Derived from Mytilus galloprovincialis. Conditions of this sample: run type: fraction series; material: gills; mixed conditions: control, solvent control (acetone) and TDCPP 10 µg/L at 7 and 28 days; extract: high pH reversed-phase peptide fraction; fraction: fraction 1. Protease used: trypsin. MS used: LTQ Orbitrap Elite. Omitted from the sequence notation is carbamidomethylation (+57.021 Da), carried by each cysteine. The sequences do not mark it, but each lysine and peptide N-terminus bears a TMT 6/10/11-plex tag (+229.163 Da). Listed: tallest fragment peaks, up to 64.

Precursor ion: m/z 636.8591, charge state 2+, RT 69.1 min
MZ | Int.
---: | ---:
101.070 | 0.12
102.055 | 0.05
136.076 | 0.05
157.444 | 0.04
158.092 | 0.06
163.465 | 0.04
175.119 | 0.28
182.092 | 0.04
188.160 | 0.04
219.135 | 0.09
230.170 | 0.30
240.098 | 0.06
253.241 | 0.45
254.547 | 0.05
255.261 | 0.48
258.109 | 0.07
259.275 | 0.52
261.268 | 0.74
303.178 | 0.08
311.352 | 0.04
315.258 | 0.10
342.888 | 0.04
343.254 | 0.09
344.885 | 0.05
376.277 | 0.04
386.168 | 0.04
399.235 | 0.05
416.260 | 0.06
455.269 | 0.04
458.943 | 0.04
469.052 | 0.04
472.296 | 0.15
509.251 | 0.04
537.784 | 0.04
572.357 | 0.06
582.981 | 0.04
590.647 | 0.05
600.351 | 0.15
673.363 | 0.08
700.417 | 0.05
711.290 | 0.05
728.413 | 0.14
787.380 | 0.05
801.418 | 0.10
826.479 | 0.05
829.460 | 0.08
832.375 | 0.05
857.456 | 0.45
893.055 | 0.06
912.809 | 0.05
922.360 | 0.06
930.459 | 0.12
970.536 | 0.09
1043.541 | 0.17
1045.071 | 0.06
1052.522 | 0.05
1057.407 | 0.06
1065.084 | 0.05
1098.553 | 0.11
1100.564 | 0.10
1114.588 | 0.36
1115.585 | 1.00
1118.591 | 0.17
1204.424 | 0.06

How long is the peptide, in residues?
It has 8 residues.

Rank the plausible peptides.
LEQQELQR
Match confidence: 99%

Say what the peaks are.
immonium Q 101.070, immonium E 102.055, y1-NH3 158.092, y1 175.119, cleaved tag 230.170, y2 303.178, a1 315.258, b1 343.254, int. EQQ 386.168, y3-NH3 399.235, y3 416.260, b2 472.296, a3 572.357, b3 600.351, y5 673.363, a4 700.417, b4 728.413, y6 801.418, a5 829.460, b5 857.456, y7 930.459, b6 970.536